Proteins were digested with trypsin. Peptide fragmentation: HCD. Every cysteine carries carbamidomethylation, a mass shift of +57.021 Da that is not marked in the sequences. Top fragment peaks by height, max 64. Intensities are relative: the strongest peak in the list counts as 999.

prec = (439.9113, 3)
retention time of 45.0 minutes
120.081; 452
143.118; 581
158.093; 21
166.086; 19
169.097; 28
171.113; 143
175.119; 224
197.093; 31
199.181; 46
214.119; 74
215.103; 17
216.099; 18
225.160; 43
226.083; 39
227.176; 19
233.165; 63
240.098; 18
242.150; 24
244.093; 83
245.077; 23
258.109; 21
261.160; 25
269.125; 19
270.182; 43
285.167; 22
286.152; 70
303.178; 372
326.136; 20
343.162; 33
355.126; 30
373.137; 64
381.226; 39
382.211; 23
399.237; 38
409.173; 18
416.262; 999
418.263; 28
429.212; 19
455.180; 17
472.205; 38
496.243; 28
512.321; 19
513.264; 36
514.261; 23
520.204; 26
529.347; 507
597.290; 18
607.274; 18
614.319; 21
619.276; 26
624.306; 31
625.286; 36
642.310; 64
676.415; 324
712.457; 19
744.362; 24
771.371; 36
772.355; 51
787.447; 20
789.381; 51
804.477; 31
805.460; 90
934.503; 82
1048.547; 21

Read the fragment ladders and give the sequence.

Since the precursor at m/z 439.9113 has charge 3+, its neutral mass is 1316.712 Da.

y series, read from the C-terminus, starting from water plus a proton (19.018):
y1 175.119: +156.101 = R
y2 303.178: +128.059 = Q
y3 416.262: +113.084 = L/I
y4 529.347: +113.085 = L/I
y5 676.415: +147.068 = F
y6 805.460: +129.045 = tentatively E
y7 934.503: +129.043 = E
y8 1048.547: +114.044 = N
Interval from the last y ion to the full peptide (MH+): 269.17 = possibly L/I + R (order not shown)

Take a proton (1.007) as the start and read the b series from the N-terminus:
b2 171.113: +170.106 = possibly A + V, or G + L/I (order not shown)
b3 270.182: +99.069 = V
b5 513.264: +243.082 = possibly D + Q, or E + N, or G + W (order not shown)
b6 642.310: +129.046 = tentatively E
b7 789.381: +147.071 = F

So far the sequence reads [gap 170.106]VNE[gap 129.046]FLLQR, with masses in place of the unread parts. Mass does not tell L from I, so L stands for either.

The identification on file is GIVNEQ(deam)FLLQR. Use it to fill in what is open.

170.106: GI, 170.106 by calculation
129.046: Q(deam), 129.043 by calculation
Total: 1316.709 Da calculated, 1316.712 Da from the precursor.

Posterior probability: 0.95
Matched peaks: 120.081 is F immonium; 143.118 is a2; 158.093 is y1-NH3; 171.113 is b2; 175.119 is y1; 199.181 is int(LL-CO); 214.119 is int(VN); 216.099 is int(NE-CO); 226.083 is int(NE-H2O); 227.176 is int(LL); 233.165 is int(FL-CO); 242.150 is int(LQ); 244.093 is int(NE); 261.160 is int(FL); 270.182 is b3; 285.167 is y2-H2O; 286.152 is y2-NH3; 303.178 is y2; 343.162 is int(VNE); 355.126 is int(NEQ(deam)-H2O); 373.137 is int(NEQ(deam)); 399.237 is y3-NH3; 416.262 is y3; 472.205 is int(VNEQ(deam)); 496.243 is b5-NH3; 512.321 is y4-NH3; 513.264 is b5; 520.204 is int(NEQ(deam)F); 529.347 is y4; 614.319 is a6; 624.306 is b6-H2O; 625.286 is b6-NH3; 642.310 is b6; 676.415 is y5; 771.371 is b7-H2O; 772.355 is b7-NH3; 789.381 is b7; 805.460 is y6; 934.503 is y7; 1048.547 is y8